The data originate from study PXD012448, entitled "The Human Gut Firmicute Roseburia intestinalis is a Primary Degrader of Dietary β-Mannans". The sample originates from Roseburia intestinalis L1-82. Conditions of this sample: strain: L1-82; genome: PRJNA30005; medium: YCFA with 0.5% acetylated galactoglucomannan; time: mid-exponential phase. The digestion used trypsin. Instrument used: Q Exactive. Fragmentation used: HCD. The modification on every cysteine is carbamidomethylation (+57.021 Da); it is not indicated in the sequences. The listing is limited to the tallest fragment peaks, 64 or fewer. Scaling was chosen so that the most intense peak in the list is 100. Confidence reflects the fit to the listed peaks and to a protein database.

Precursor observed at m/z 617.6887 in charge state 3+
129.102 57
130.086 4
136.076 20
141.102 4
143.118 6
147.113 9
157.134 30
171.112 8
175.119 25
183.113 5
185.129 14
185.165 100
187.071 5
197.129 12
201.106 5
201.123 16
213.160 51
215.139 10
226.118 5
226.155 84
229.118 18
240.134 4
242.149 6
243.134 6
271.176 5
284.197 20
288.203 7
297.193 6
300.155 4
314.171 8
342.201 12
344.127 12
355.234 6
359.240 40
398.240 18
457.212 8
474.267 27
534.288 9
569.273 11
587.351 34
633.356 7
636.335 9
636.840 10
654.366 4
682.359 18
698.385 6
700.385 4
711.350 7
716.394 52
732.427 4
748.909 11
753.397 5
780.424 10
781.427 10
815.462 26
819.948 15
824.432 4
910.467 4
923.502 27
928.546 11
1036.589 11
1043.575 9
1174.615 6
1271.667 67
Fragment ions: {"y1 +R": 175.119, "y2 +I": 288.203, "y3 +A": 359.240, "y4 +D": 474.267, "y5 +I": 587.351, "y6 +E": 716.394, "y7 +V": 815.462, "y8 +I": 928.546, "y9 +D": 1043.575, "y10 +M": 1174.615, "y11 +P": 1271.667, "y11++": 636.335, "y12++ +K": 700.385, "y13++ +P": 748.909, "y15++ +AA": 819.948, "b2 +IV": 213.160, "b3 +A": 284.197, "b4 +A": 355.234, "b9": 923.502, "b10 +I": 1036.589, "y2-NH3": 271.176, "y6-H2O": 698.385, "a2": 185.165, "int VA-CO": 143.118, "int AI-CO": 157.134, "int VA": 171.112, "int AI": 185.129, "int DA": 187.071, "int DI-CO": 201.123, "int EI-CO": 215.139, "int PK": 226.155, "int DI": 229.118, "int AAP": 240.134, "int VAA": 242.149, "int EI": 243.134, "int APK": 297.193, "int IDA": 300.155, "int IVE": 342.201, "int PMD": 344.127, "int PMDI": 457.212, "int PKPMD": 569.273, "int PKPMDI": 682.359, "y11++ iso1": 636.840}
Matches:
#1 IVAAPKPMDIVEIDAIR 99%
Modified residues: none | Elemental formula: C83H143N21O24S | Precursor error: +5.8 ppm | Neutral mass: 1850.044 Da | Order not shown by the fragments: I1-V2